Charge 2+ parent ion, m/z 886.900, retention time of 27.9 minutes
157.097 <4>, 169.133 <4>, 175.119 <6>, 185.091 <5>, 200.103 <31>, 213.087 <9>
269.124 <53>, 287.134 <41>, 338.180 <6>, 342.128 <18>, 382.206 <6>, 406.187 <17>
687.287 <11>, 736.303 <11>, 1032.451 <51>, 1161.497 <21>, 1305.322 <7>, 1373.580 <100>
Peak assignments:
* 175.119 = y1
* 406.187 = y3
* 736.303 = y7
* 1032.451 = y10
* 1161.497 = y11
* 1373.580 = y13
* 687.287 = y13^2
* 200.103 = b2
* 287.134 = b3
* 269.124 = b3-18
* 382.206 = b4-18
* 185.091 = int. PD-28
* 213.087 = int. PD
* 342.128 = int. PDE
Peptide: AQSLPDEPAQGSADAC[+57.0215]R
Certainty: very high
Modified residues: carbamidomethylation on C16; Calculated mass: 1771.7795 Da; Explained intensity: 95%; From protein: UBX domain-containing protein (PANT1444_LOCUS17019, A0A7S0F6F2); Position in protein: 55-71

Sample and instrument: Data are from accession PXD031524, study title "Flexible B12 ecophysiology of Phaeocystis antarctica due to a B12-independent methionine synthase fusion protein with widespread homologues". Species of origin: Phaeocystis antarctica. The protease used was trypsin. Analysis was carried out on Q Exactive.